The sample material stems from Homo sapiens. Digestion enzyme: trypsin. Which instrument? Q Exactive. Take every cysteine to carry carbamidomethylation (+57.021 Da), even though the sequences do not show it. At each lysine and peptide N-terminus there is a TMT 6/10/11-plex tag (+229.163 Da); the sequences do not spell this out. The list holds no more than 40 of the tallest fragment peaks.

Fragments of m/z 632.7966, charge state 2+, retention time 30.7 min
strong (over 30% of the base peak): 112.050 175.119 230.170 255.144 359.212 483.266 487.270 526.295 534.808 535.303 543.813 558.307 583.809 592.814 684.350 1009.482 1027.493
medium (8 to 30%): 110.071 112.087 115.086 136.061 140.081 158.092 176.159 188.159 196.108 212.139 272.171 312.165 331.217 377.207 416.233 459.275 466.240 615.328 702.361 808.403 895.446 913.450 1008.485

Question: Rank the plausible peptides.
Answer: EGAAGS[+79.9663]PGGPR
Confidence: confident
Not ruled out: none found

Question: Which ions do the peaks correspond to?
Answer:
m/z 112.087: R-NH3 immonium
m/z 158.092: y1-NH3
m/z 175.119: y1
m/z 230.170: intact tag
m/z 255.144: y2-NH3
m/z 272.171: y2
m/z 312.165: y3-NH3
m/z 331.217: a1
m/z 359.212: b1
m/z 416.233: b2
m/z 459.275: a3
m/z 466.240: y5-NH3
m/z 483.266: y5
m/z 487.270: b3
m/z 558.307: b4
m/z 583.809: parent-H3PO4++
m/z 615.328: b5
m/z 684.350: b6-H3PO4
m/z 808.403: y10-H3PO4
m/z 895.446: b9-H3PO4

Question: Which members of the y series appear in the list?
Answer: y1, y2 and y5.

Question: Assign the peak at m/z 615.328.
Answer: The peak at m/z 615.328 comes from b5, that is, the first 5 residues (EGAAG), charge 1+.